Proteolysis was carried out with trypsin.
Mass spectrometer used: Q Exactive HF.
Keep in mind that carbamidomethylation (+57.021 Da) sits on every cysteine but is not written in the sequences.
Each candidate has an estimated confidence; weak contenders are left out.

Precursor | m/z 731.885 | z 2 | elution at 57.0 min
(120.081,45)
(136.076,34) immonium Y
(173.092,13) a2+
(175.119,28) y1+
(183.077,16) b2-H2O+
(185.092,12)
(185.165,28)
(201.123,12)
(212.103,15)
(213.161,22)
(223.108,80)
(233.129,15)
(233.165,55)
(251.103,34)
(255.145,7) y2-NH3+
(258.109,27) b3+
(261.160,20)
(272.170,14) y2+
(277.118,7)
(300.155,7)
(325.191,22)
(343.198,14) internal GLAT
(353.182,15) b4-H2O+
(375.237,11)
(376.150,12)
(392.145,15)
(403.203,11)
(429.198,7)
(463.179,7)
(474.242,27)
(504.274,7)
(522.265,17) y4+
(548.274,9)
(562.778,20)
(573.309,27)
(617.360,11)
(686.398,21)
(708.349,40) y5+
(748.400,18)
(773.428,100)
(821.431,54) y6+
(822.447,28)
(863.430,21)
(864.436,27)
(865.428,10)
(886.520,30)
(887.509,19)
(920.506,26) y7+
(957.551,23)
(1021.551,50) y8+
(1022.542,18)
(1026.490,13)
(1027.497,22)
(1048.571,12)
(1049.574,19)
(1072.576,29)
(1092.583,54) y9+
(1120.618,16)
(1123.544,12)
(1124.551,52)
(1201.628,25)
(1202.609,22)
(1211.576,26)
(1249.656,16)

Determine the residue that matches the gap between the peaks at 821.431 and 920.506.
The observed gap, 99.075, agrees with the residue mass of valine (V), 99.068.

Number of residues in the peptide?
A total of 13 residues.

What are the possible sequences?
1. EAGLATVIWSYPR, 90%
Likely also present: SYSPYDMLESIR, charge 2, m/z 730.84; its peaks: b2+ = 251.103, y3+ = 375.237, y5+ = 617.360, y6+ = 748.400, y7+ = 863.430, y8+ = 1026.490, y9+ = 1123.544